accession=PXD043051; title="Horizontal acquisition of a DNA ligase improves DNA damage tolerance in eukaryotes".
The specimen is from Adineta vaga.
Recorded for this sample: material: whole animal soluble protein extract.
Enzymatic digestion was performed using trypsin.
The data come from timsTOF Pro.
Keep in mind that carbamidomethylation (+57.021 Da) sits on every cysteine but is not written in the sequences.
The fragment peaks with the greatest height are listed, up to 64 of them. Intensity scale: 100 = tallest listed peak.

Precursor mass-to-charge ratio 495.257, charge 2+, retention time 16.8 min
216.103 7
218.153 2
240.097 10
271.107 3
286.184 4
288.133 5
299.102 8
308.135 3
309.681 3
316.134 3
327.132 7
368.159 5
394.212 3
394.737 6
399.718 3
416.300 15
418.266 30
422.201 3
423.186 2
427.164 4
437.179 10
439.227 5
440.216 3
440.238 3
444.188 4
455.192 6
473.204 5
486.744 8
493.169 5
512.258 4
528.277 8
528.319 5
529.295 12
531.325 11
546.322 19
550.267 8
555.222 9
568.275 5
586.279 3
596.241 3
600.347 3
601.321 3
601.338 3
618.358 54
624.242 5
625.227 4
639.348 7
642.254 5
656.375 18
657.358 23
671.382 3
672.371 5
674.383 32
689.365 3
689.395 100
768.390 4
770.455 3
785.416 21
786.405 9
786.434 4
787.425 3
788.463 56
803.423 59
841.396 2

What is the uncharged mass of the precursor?
The value is 988.499 Da, the product of (m/z − 1.00728) and 2.

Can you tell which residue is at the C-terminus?
Lysine (K)

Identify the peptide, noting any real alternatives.
WEQQSLAK
Probability correct: 99%

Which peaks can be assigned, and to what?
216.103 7 ?
218.153 2 y2
240.097 10 ?
271.107 3 ?
286.184 4 ?
288.133 5 a2
299.102 8 ?
308.135 3 ?
309.681 3 ?
316.134 3 b2
327.132 7 ?
368.159 5 ?
394.212 3 ?
394.737 6 ?
399.718 3 ?
416.300 15 ?
418.266 30 y4
422.201 3 ?
423.186 2 ?
427.164 4 b3-NH3
437.179 10 ?
439.227 5 ?
440.216 3 ?
440.238 3 ?
444.188 4 b3
455.192 6 ?
473.204 5 ?
486.744 8 precursor-NH3++
493.169 5 ?
512.258 4 ?
528.277 8 ?
528.319 5 y5-H2O
529.295 12 y5-NH3
531.325 11 ?
546.322 19 y5
550.267 8 ?
555.222 9 b4-NH3
568.275 5 ?
586.279 3 ?
596.241 3 ?
600.347 3 ?
601.321 3 ?
601.338 3 ?
618.358 54 ?
624.242 5 ?
625.227 4 ?
639.348 7 ?
642.254 5 b5-NH3
656.375 18 y6-H2O
657.358 23 y6-NH3
671.382 3 ?
672.371 5 ?
674.383 32 y6
689.365 3 ?
689.395 100 ?
768.390 4 ?
770.455 3 ?
785.416 21 y7-H2O
786.405 9 y7-NH3
786.434 4 ?
787.425 3 ?
788.463 56 ?
803.423 59 y7
841.396 2 ?

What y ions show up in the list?
y2, y4, y5, y6 and y7.